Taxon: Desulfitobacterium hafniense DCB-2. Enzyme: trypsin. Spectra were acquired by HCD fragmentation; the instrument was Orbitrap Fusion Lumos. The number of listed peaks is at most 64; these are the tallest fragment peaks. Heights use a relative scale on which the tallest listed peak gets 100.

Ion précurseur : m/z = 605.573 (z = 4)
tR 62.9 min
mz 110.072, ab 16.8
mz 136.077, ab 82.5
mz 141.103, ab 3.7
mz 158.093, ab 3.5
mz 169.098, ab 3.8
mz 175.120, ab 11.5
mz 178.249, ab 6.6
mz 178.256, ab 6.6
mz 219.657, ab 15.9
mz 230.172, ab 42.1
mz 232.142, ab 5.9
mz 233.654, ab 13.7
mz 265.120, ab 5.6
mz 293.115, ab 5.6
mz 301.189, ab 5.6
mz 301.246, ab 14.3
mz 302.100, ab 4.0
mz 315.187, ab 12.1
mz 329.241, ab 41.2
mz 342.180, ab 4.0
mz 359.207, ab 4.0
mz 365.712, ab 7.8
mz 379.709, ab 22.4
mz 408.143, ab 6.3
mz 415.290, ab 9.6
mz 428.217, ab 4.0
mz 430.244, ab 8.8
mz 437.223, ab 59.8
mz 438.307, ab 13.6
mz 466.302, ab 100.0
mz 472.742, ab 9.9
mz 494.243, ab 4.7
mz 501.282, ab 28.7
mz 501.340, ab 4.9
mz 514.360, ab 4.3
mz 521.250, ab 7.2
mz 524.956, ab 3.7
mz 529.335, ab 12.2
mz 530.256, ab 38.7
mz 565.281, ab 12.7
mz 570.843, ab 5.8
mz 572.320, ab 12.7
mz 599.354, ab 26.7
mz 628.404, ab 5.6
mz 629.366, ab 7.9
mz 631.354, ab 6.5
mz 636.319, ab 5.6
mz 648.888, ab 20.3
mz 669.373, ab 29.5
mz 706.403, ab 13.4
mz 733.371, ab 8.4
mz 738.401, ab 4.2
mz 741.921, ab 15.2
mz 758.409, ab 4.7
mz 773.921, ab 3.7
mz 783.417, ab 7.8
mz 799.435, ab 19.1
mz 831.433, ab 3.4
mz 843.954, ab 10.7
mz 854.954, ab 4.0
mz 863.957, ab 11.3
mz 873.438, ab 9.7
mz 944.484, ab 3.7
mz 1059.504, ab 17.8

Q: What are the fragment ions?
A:
m/z 175.12: y1+ +R
m/z 494.24: y4+ +ATM[+15.9949]
m/z 565.28: y5+ +A
m/z 636.32: y6+ +A
m/z 733.37: y7+ +P
m/z 631.35: y10++ +GK[+229.1629]N
m/z 738.40: y12++ +DV
m/z 773.92: y13++ +A
m/z 831.43: y14++ +D
m/z 329.24: b1+ +[+229.1629]-V
m/z 466.30: b2+ +H
m/z 233.65: b2++
m/z 629.37: b3+ +Y
m/z 315.19: b3++
m/z 758.41: b4+ +E
m/z 379.71: b4++
m/z 873.44: b5+ +D
m/z 437.22: b5++
m/z 944.48: b6+ +A
m/z 472.74: b6++
m/z 1059.50: b7+ +D
m/z 530.26: b7++
m/z 524.96: b10+++ +VGK[+229.1629]
m/z 843.95: b11++ +N
m/z 158.09: y1-NH3+
m/z 359.21: y3-CH4SO+
m/z 430.24: y4-CH4SO+
m/z 501.28: y5-CH4SO+
m/z 572.32: y6-CH4SO+
m/z 669.37: y7-CH4SO+
m/z 783.42: y8-CH4SO+
m/z 599.35: y10-CH4SO++
m/z 706.40: y12-CH4SO++
m/z 741.92: y13-CH4SO++
m/z 799.44: y14-CH4SO++
m/z 428.22: b5-H2O++
m/z 521.25: b7-H2O++
m/z 301.25: a1+
m/z 438.31: a2+
m/z 141.10: internal PA-CO
m/z 169.10: internal PA
m/z 265.12: internal YE-CO
m/z 293.12: internal YE
m/z 302.10: internal DAD
m/z 408.14: internal YED
m/z 415.29: internal GK[+229.1629]
m/z 514.36: internal VGK[+229.1629]
m/z 529.34: internal GK[+229.1629]N
m/z 628.40: internal VGK[+229.1629]N
m/z 110.07: imm(H)
m/z 136.08: imm(Y)
m/z 230.17: cleaved tag

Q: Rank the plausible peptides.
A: [+229.1629]-VHYEDADVGK[+229.1629]NPAAATM[+15.9949]R
Confidence in the match: 99%

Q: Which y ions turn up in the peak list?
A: y1, y4, y5, y6, y7, y10, y12, y13 and y14.

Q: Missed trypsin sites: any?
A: 1, located after K10.

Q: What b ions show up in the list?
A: b1, b2, b3, b4, b5, b6, b7, b10 and b11.

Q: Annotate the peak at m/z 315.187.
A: What appears at m/z 315.187 is b3++, namely the first 3 residues (VHY), charge 2+.